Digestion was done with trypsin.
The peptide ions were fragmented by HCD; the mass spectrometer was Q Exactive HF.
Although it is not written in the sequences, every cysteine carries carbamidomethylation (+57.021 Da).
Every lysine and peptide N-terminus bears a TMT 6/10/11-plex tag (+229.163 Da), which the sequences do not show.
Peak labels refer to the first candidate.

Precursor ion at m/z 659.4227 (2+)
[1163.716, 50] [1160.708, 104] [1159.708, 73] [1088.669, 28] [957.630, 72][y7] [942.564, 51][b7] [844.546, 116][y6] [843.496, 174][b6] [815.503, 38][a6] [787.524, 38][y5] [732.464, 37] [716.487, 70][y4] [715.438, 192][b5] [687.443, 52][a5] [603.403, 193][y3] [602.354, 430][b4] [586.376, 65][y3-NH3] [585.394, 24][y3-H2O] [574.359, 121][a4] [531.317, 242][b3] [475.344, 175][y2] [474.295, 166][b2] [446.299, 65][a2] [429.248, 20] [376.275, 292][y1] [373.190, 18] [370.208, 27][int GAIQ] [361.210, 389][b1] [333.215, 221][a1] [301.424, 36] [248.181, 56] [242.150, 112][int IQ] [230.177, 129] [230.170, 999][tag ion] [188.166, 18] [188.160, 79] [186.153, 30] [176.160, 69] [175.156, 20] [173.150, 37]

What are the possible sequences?
MLGAIQVK (99%)

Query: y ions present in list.
y1, y2, y3, y4, y5, y6 and y7.

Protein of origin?
Syntaxin-binding protein 6 (Stxbp6, Q3TYA4), residues 19 to 26.

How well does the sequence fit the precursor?
theoretical_mz=659.4201; error=+4.0 ppm.

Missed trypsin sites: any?
Zero missed sites.